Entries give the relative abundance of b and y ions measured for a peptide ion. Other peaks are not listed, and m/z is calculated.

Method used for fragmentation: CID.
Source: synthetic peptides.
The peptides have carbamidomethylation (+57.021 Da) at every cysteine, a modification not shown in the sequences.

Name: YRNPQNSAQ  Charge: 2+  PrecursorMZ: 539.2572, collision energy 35
218.114 = 17 = y2
305.146 = 23 = y3
320.172 = 24 = b2
387.188 = 2 = b6++
419.188 = 20 = y4
434.215 = 41 = b3
457.726 = 39 = y8++
466.223 = 49 = b8++
531.267 = 44 = b4
644.300 = 32 = y6
659.326 = 43 = b5
758.343 = 32 = y7
773.369 = 37 = b6
860.401 = 14 = b7
914.444 = 7 = y8
931.438 = 100 = b8

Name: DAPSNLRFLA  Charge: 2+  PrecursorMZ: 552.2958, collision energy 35
350.207 = 1 = y3
451.230 = 2 = b8++
459.264 = 100 = y8++
485.199 = 3 = b5
494.782 = 5 = y9++
506.309 = 4 = y4
507.772 = 51 = b9++
598.283 = 2 = b6
619.393 = 2 = y5
733.436 = 2 = y6
754.384 = 3 = b7
820.468 = 2 = y7
901.453 = 3 = b8
917.520 = 4 = y8

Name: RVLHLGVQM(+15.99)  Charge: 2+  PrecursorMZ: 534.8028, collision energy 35
166.053 = 5 = y1
256.177 = 3 = b2
294.112 = 19 = y2
310.206 = 1 = b5++
338.716 = 11 = b6++
369.261 = 16 = b3
388.250 = 19 = b7++
393.180 = 4 = y3
450.202 = 15 = y4
452.280 = 100 = b8++
506.320 = 39 = b4
563.286 = 17 = y5
619.404 = 46 = b5
676.425 = 10 = b6
700.345 = 13 = y6
775.494 = 49 = b7
813.429 = 3 = y7
903.552 = 15 = b8

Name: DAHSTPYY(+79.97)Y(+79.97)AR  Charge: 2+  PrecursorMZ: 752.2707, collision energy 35
246.156 = 3 = y2
324.130 = 23 = b3
386.667 = 1 = b7++
411.162 = 6 = b4
489.186 = 2 = y3
508.181 = 21 = b8++
512.210 = 21 = b5
547.193 = 1 = y7++
590.709 = 3 = y8++
629.696 = 2 = b9++
659.239 = 29 = y9++
665.215 = 1 = b10++
694.757 = 36 = y10++
732.215 = 9 = y4
895.279 = 4 = y5
992.331 = 100 = y6
1093.379 = 29 = y7
1180.411 = 20 = y8
1329.422 = 5 = b10
1388.507 = 1 = y10

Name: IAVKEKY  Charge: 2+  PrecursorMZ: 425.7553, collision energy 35
182.081 = 26 = y1
185.128 = 41 = b2
284.197 = 8 = b3
310.176 = 11 = y2
333.695 = 49 = y5++
335.218 = 12 = b6++
369.213 = 42 = y6++
412.292 = 9 = b4
439.219 = 9 = y3
541.334 = 15 = b5
567.314 = 29 = y4
666.382 = 100 = y5
669.429 = 29 = b6
737.419 = 32 = y6

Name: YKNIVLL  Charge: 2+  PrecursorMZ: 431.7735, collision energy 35
132.102 = 20 = y1
245.186 = 60 = y2
292.166 = 12 = b2
309.684 = 4 = b5++
344.254 = 11 = y3
366.226 = 38 = b6++
406.208 = 1 = b3
519.293 = 13 = b4
571.381 = 8 = y5
618.361 = 82 = b5
699.476 = 3 = y6
731.445 = 100 = b6

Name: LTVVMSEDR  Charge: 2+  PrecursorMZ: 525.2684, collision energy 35
175.119 = 5 = y1
215.139 = 26 = b2
290.146 = 8 = y2
314.207 = 14 = b3
319.134 = 8 = y5++
368.668 = 2 = y6++
413.276 = 41 = b4
418.203 = 18 = y7++
419.188 = 25 = y3
468.726 = 15 = y8++
506.221 = 71 = y4
544.316 = 21 = b5
631.348 = 8 = b6
637.261 = 100 = y5
736.329 = 81 = y6
760.391 = 2 = b7
835.398 = 96 = y7
875.418 = 4 = b8
936.445 = 6 = y8

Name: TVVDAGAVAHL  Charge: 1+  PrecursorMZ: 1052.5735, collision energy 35
340.198 = 4 = y3
415.219 = 1 = b4
439.266 = 11 = y4
510.303 = 6 = y5
543.277 = 4 = b6
567.325 = 18 = y6
614.314 = 25 = b7
638.362 = 46 = y7
713.383 = 20 = b8
753.389 = 17 = y8
784.420 = 18 = b9
852.457 = 11 = y9
921.479 = 100 = b10